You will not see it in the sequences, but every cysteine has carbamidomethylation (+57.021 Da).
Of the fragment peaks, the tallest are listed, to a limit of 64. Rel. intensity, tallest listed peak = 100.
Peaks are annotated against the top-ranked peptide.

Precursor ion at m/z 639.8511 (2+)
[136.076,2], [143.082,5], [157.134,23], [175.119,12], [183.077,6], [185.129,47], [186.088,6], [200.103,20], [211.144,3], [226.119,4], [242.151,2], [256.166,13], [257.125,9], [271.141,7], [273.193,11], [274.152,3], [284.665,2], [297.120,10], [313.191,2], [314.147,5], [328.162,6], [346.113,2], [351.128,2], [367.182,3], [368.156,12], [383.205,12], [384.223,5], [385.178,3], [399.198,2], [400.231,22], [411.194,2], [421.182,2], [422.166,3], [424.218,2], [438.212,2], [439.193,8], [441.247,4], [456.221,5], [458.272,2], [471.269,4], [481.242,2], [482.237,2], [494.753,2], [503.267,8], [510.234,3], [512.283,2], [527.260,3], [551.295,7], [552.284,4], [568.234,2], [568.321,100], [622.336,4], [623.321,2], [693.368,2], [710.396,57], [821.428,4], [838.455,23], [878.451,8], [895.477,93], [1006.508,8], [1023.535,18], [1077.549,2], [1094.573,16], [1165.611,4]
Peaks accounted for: 175.119 y1 +R | 400.231 y3 +PQ | 471.269 y4 +A | 568.321 y5 +P | 710.396 y7 +AA | 838.455 y8 +Q | 895.477 y9 +G | 1023.535 y10 +Q | 1094.573 y11 +A | 1165.611 y12 +A | 185.129 b2 +LA | 256.166 b3 +A | 384.223 b4 +Q | 441.247 b5 +G | 383.205 y3-17 | 821.428 y8-17 | 878.451 y9-17 | 1006.508 y10-17 | 1077.549 y11-17 | 424.218 b5-17 | 551.295 b6-18 | 552.284 b6-17 | 622.336 b7-18 | 623.321 b7-17 | 693.368 b8-18 | 157.134 a2 | 143.082 internal AA | 186.088 internal QG | 200.103 internal AQ | 226.119 internal PQ | 257.125 internal AQG | 271.141 internal AAQ | 314.147 internal QGQ | 328.162 internal AAQG
Peptide call: LAAQGQAAPAPQR
Estimated confidence: confident, 99%
Mods: none
Molecular formula: C54H91N19O17
Monoisotopic mass: 1277.6840 Da
Precursor error: +2.8 ppm
Share of listed intensity explained: 83%
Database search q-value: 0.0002
Precursor neutral mass: 1277.688 Da
Residues whose order the peaks leave open: P11-Q12

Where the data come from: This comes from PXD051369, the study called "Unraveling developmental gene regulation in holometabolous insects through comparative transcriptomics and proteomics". Source organism: Bombyx mori. Experimental condition: material: whole animal; time: pupa, day 3 post-pupation; stage: pupa. The peptides result from digestion with trypsin. Spectra from Orbitrap Exploris 480, fragmentation method HCD.